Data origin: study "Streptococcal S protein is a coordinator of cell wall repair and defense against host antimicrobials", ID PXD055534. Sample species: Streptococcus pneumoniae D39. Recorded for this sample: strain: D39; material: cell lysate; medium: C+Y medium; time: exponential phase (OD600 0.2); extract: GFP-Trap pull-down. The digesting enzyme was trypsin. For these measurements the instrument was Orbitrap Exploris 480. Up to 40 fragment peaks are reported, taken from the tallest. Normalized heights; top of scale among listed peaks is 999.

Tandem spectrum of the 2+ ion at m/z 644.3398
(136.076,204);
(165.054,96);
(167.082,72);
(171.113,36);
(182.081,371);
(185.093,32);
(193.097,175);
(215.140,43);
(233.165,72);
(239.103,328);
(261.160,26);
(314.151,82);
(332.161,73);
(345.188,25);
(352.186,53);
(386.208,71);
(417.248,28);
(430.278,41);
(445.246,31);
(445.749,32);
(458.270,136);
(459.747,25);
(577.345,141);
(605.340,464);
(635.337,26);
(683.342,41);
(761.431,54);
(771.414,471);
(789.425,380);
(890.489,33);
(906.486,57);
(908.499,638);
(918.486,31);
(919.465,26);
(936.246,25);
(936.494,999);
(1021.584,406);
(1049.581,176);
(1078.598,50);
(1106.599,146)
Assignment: RSTIFPSFIGY
Reliability: 0.99
Not ruled out: nothing close
PTMs: none; Elemental formula: C62H90N14O16; Monoisotopic mass: 1286.6659 Da; Mass error: -0.7 ppm; Backbone bonds with an ion: 7 of 10; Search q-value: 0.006; Protein match: Small ribosomal subunit protein uS19 (rpsS, Q04MN2); Organism: Streptococcus pneumoniae; Neutral mass: 1286.665 Da; Order not shown by the fragments: R1-T3, P6-S7
What each peak is: 136.076 immonium Y; 167.082 internal PS-18; 171.113 internal IG; 182.081 y(1); 185.093 internal PS; 215.140 internal TI; 233.165 internal IF-28; 239.103 y(2); 261.160 internal IF; 314.151 internal FPS-18; 332.161 internal FPS; 345.188 b(3); 352.186 y(3); 386.208 b(7)-18^2+; 430.278 a(4); 445.246 internal IFPS; 458.270 b(4); 459.747 b(8)-18^2+; 577.345 a(5); 605.340 b(5); 635.337 p-18^2+; 683.342 y(6); 761.431 a(7); 771.414 b(7)-18; 789.425 b(7); 908.499 a(8); 918.486 b(8)-18; 919.465 b(8)-17; 936.494 b(8); 1021.584 a(9); 1049.581 b(9); 1078.598 a(10); 1106.599 b(10)